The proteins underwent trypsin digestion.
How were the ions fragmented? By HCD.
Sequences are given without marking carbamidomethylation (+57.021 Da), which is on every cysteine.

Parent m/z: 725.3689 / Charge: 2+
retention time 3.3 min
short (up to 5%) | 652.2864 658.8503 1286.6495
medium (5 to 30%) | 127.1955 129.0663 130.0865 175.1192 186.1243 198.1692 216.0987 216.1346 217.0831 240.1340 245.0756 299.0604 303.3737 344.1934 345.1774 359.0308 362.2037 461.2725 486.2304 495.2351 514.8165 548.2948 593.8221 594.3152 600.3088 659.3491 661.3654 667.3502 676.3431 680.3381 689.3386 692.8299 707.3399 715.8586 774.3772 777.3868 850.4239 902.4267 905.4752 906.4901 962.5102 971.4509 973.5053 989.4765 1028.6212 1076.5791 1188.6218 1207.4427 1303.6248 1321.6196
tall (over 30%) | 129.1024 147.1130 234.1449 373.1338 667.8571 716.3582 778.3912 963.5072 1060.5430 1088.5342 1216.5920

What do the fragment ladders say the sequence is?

Precursor neutral mass is 1448.723 Da (m/z 725.3689, charge state 2+).

y ladder as read from the C-terminus, with water plus a proton (19.018) as the base:
y1 147.1130: +128.0952 = K
y2 234.1449: +87.0319 = S
y3 362.2037: +128.0588 = Q
y4 461.2725: +99.0688 = V
y5 548.2948: +87.0223 = S
y ion 850.4239: +302.1291 = a gap, not read here
Beyond the last y ion, up to the whole peptide (MH+): 599.31 = a gap, not read here

b ions: N-terminus first, starting mass one proton (1.007):
b ion 600.3088: +599.3015 = a gap, not read here
b ion 774.3772: +174.0684 = a gap consistent with S + S
b ion 902.4267: +128.0495 = Q
b ion 989.4765: +87.0498 = S
b ion 1088.5342: +99.0577 = V
b ion 1216.5920: +128.0578 = Q
b ion 1303.6248: +87.0328 = S
Gap from the last b ion to MH+ - H2O: 128.10 = K

Reading, N- to C-terminus: [gap 599.3015][gap 174.0684]QSVQSK (unresolved stretches are given as masses).

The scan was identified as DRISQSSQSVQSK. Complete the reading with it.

599.3015 = DRISQ (calculated 599.303)
174.0684 = SS (calculated 174.064)
Whole peptide: calculated 1448.722 Da, measured 1448.723.

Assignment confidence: high
Peak identities: {"y1": 147.1130, "y2": 234.1449, "y3": 362.2037, "y4": 461.2725, "y5": 548.2948, "y8": 850.4239, "y12^2": 667.8571, "b5": 600.3088, "b7": 774.3772, "b8": 902.4267, "b9": 989.4765, "b9^2": 495.2351, "b10": 1088.5342, "b11": 1216.5920, "b12": 1303.6248, "y1-H2O": 129.1024, "y1-NH3": 130.0865, "y2-H2O": 216.1346, "y3-H2O": 344.1934, "y3-NH3": 345.1774, "y12-H2O^2": 658.8503, "b9-H2O": 971.4509, "b9-H2O^2": 486.2304, "a10": 1060.5430, "prec-H2O^2": 716.3582, "int. SQ": 216.0987, "y12-H2O^2 isotope": 659.3491}